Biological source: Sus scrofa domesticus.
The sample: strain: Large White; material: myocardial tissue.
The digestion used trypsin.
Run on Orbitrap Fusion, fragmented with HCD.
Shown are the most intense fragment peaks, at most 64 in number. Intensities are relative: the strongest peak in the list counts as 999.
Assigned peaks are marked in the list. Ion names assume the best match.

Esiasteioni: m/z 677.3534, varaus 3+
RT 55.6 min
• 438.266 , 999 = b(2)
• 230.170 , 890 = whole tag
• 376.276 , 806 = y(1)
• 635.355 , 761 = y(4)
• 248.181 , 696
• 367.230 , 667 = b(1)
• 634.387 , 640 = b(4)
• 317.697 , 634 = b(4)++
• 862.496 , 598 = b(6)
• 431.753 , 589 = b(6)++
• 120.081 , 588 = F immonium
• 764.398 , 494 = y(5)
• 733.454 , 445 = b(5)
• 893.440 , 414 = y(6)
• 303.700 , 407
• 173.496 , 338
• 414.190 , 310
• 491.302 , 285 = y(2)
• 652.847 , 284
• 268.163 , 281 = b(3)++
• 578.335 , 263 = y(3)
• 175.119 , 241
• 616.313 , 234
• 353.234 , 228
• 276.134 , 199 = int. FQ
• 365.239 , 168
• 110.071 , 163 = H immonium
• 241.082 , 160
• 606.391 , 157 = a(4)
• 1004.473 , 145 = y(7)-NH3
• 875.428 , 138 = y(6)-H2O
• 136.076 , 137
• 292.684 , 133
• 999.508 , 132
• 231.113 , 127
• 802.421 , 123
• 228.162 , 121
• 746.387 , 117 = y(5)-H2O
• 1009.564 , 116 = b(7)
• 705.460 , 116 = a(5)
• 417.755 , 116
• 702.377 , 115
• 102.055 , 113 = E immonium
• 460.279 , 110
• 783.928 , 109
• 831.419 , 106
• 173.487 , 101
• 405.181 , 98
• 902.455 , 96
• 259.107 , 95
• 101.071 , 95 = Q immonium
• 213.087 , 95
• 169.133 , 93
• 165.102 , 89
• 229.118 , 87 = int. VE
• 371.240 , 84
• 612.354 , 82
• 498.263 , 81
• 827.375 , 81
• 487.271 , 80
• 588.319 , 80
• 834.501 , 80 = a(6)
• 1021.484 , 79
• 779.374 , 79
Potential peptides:
1) [TMT6plex]-HAPVVEFQEEGSDK[TMT6plex] (0.90)
Precursor error: -6.8 ppm
Explained intensity: 66%
Backbone bonds with an ion: 13 of 13
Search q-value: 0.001
Measured neutral mass: 2029.038 Da